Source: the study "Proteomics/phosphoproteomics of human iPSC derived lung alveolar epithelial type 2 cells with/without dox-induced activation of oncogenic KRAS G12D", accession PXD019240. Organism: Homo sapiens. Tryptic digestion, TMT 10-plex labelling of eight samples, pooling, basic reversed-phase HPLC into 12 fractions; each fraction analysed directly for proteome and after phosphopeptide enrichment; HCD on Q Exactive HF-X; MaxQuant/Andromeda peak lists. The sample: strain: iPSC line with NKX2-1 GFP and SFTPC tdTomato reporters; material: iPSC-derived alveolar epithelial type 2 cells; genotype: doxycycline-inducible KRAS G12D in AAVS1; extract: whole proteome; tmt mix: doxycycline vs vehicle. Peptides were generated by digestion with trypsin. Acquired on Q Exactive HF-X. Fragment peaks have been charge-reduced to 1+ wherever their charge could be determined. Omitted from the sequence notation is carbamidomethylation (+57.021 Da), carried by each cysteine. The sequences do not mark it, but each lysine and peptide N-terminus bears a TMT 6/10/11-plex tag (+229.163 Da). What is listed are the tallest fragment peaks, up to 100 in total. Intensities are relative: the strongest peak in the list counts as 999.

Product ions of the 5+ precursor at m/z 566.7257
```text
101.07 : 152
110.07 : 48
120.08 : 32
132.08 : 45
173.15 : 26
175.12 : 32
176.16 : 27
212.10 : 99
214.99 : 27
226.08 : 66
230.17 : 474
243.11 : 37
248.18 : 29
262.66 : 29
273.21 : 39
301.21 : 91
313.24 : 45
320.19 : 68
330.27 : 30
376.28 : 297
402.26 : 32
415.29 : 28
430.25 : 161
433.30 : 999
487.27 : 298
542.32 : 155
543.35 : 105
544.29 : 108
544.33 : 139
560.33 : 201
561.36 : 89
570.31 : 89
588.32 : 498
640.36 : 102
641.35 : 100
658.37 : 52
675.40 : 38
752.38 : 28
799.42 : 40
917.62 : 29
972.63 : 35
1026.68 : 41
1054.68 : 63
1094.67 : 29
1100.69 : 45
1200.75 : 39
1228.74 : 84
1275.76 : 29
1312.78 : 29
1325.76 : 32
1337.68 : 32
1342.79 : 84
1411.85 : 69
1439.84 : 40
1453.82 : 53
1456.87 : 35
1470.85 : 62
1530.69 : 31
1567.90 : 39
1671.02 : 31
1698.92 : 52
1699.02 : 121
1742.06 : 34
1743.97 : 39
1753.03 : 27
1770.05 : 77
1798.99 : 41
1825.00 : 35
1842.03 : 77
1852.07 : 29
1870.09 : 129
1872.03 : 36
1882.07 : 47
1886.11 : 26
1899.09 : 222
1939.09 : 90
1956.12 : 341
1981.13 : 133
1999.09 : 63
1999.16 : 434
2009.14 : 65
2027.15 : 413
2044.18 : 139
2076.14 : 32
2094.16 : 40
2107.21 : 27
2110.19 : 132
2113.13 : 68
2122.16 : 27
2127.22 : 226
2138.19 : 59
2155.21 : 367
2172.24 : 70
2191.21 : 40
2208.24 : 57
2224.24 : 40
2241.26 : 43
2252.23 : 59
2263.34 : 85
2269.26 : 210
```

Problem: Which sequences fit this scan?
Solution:
#1 AEGTPNQGKKAEGAQNQGK: near certain

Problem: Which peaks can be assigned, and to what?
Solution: 101.07 imm Q, 212.10 int. PN, 230.17 whole tag, 243.11 int. NQ, 273.21 a(1), 301.21 b(1), 376.28 y(1), 402.26 a(2), 415.29 y(2)-H2O, 430.25 b(2), 433.30 y(2), 487.27 b(3), 543.35 y(3)-H2O, 544.33 y(3)-NH3, 560.33 a(4), 561.36 y(3), 570.31 b(4)-H2O, 588.32 b(4), 658.37 y(4)-NH3, 675.40 y(4), 799.42 b(6), 1470.85 y(10)-H2O, 1671.02 a(10), 1699.02 b(10), 1742.06 a(11), 1753.03 b(11)-NH3, 1770.05 b(11), 1882.07 b(12)-NH3, 1886.11 y(12)-NH3, 1899.09 b(12), 1939.09 b(13)-NH3, 1956.12 b(13), 1999.16 a(14), 2009.14 b(14)-H2O, 2027.15 b(14), 2127.22 y(14)-H2O, 2138.19 b(15)-NH3, 2155.21 b(15), 2241.26 a(16), 2252.23 b(16)-NH3, 2269.26 b(16)

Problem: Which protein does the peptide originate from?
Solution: Ribosome-binding protein 1 (RRBP1, Q9P2E9), residues 252 to 270.

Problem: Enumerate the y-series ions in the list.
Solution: y1, y2, y3 and y4.

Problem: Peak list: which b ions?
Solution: b1, b2, b3, b4, b6, b10, b11, b12, b13, b14, b15 and b16.

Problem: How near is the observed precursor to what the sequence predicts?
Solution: Using the theoretical m/z of 566.7256, one obtains an error of +0.2 ppm.